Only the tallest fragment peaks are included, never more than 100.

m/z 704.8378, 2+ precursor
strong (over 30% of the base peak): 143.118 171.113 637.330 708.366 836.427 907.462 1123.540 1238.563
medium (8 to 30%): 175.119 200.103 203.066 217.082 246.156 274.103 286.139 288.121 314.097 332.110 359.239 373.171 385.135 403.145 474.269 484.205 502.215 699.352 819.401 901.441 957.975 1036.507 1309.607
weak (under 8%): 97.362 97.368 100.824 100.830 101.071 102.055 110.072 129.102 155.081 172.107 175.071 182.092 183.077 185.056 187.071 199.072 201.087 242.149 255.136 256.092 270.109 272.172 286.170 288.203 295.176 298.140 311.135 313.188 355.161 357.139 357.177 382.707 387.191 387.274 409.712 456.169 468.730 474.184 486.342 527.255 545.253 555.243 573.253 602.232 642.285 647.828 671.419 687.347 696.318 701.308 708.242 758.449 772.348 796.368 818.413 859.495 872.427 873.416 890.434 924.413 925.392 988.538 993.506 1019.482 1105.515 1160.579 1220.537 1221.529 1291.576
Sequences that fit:
- VADSEAQAYDLAR, 0.99
Molecular formula: C59H93N17O23
Calculated monoisotopic mass: 1407.6630 Da
Explained intensity: 80%
Bonds covered: 12 of 12
Species: Paracoccus denitrificans
Precursor neutral mass: 1407.661 Da
Residues the ladder does not order: none
Ion assignments:
  101.071 imm Q
  102.055 imm E
  143.118 a2
  171.113 b2
  172.107 int(AQ-CO)
  175.071 int(DS-CO)
  175.119 y1
  183.077 int(EA-H2O)
  185.056 int(DS-H2O)
  187.071 int(AD)
  199.072 int(SE-H2O)
  200.103 int(AQ)
  201.087 int(EA)
  203.066 int(DS)
  217.082 int(SE)
  246.156 y2
  256.092 int(ADS-H2O)
  270.109 int(SEA-H2O)
  274.103 int(ADS)
  286.139 b3
  288.121 int(SEA)
  314.097 int(DSE-H2O)
  332.110 int(DSE)
  355.161 b4-H2O
  359.239 y3
  373.171 b4
  403.145 int(ADSE)
  409.712 y7-H2O++
  474.269 y4
  484.205 b5-H2O
  502.215 b5
  545.253 a6
  555.243 b6-H2O
  573.253 b6
  637.330 y5
  701.308 b7
  708.366 y6
  772.348 b8
  818.413 y7-H2O
  819.401 y7-NH3
  836.427 y7
  890.434 y8-NH3
  907.462 y8
  1019.482 y9-NH3
  1036.507 y9
  1123.540 y10
  1221.529 y11-NH3
  1238.563 y11
  1309.607 y12

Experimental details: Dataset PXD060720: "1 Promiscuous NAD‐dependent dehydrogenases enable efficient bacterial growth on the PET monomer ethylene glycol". Sample: Paracoccus denitrificans SD1. Recorded for this sample: material: cells. Enzyme: trypsin. Fragmentation by HCD; spectra measured on Orbitrap Exploris 480.